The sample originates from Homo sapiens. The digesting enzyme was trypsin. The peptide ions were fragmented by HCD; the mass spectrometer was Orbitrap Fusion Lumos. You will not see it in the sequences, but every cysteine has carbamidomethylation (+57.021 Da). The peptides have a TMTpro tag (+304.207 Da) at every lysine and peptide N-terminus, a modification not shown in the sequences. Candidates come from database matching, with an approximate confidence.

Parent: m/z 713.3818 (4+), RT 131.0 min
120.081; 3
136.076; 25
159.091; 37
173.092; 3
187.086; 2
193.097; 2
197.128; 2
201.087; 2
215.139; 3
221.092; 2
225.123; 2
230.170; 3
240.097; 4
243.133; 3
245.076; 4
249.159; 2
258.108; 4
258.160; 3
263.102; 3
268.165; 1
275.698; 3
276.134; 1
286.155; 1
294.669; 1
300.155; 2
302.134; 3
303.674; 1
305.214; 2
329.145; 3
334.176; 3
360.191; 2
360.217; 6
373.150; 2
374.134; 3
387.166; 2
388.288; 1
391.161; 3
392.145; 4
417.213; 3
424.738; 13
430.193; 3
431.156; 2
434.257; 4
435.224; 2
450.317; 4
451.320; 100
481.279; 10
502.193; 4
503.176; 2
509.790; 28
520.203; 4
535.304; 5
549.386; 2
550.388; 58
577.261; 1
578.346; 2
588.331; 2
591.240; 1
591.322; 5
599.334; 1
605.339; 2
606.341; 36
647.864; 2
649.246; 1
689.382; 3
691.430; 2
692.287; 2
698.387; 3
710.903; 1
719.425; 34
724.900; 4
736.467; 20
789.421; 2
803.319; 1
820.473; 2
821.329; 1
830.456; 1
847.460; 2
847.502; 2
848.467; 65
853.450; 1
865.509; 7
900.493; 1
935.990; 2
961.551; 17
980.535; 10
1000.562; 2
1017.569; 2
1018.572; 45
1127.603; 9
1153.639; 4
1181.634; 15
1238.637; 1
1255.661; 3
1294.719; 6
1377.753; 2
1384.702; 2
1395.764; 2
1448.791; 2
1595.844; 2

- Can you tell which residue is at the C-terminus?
  Lysine (K)

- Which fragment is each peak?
  451.320 -> y1 +K; 550.388 -> y2 +V; 275.698 -> y2++; 736.467 -> y3 +W; 865.509 -> y4 +E; 980.535 -> y5 +D; 1127.603 -> y6 +F; 1255.661 -> y7 +Q; 1384.702 -> y8 +E; 434.257 -> b1 +E; 535.304 -> b2 +T; 606.341 -> b3 +A; 719.425 -> b4 +I; 848.467 -> b5 +E; 961.551 -> b6 +L; 1018.572 -> b7 +G; 1181.634 -> b8 +Y; 1294.719 -> b9 +L; 1395.764 -> b10 +T; 1595.844 -> b12 +AE; 847.502 -> y4-H2O; 1238.637 -> y7-NH3; 588.331 -> b3-H2O; 830.456 -> b5-H2O; 1000.562 -> b7-H2O; 1377.753 -> b10-H2O; 1448.791 -> b11-H2O; 578.346 -> a3; 691.430 -> a4; 820.473 -> a5; 1153.639 -> a8; 173.092 -> internal TA; 193.097 -> internal GY-CO; 197.128 -> internal LT-H2O; 201.087 -> internal AE; 215.139 -> internal LT; 221.092 -> internal GY; 225.123 -> internal IE-H2O; 240.097 -> internal EQ-H2O; 243.133 -> internal IE; 245.076 -> internal DE; 258.108 -> internal EQ; 258.160 -> internal WV-CO; 263.102 -> internal FD; 276.134 -> internal QF; 286.155 -> internal WV; 300.155 -> internal ELG; 302.134 -> internal TAE; 329.145 -> internal AEQ; 334.176 -> internal LGY; 374.134 -> internal FDE-H2O; 391.161 -> internal QFD; 392.145 -> internal FDE; 430.193 -> internal TAEQ; 431.156 -> internal DEW; 435.224 -> internal GYLT; 520.203 -> internal EQFD; 120.081 -> immonium F; 136.076 -> immonium Y; 159.091 -> immonium W; 305.214 -> tag ion

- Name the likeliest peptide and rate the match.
    ETAIELGYLTAEQFDEWVK	confident

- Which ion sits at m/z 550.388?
  At m/z 550.388: y2, corresponding to the last 2 residues (VK), charge 1+.

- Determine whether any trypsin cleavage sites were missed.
  There are none.

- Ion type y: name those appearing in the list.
  y1, y2, y3, y4, y5, y6, y7 and y8.